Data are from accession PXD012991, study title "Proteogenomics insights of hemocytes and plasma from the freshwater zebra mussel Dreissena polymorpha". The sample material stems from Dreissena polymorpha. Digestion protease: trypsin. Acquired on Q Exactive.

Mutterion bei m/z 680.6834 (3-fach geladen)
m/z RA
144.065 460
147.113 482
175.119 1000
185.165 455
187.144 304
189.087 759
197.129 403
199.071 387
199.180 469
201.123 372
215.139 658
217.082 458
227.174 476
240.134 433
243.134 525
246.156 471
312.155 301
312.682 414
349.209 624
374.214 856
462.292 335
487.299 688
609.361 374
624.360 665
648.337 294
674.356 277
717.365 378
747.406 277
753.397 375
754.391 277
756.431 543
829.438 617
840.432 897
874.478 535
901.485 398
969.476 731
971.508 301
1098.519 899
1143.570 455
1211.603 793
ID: KEEIDTLLEESEHIAQR
Confidence: high
Modifications: none
Precursor mass error: +5.5 ppm
Explained intensity: 63%
Bonds covered: 9 of 16
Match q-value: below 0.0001
From protein: dynamin GTPase (DPMN_129949, A0A9D4H239)
Location: 670-686
Species: Dreissena polymorpha
Annotated peaks:
175.119 → y1
187.144 → TL-CO internal
189.087 → DT-CO internal
197.129 → TL-H2O internal
199.071 → DT-H2O internal
199.180 → LL-CO internal
215.139 → TL internal
217.082 → DT internal
227.174 → LL internal
240.134 → b2-H2O
243.134 → EI internal
312.682 → y5 2+
374.214 → y3
487.299 → y4
624.360 → y5
753.397 → y6
829.438 → b7
840.432 → y7
969.476 → y8
1098.519 → y9
1211.603 → y10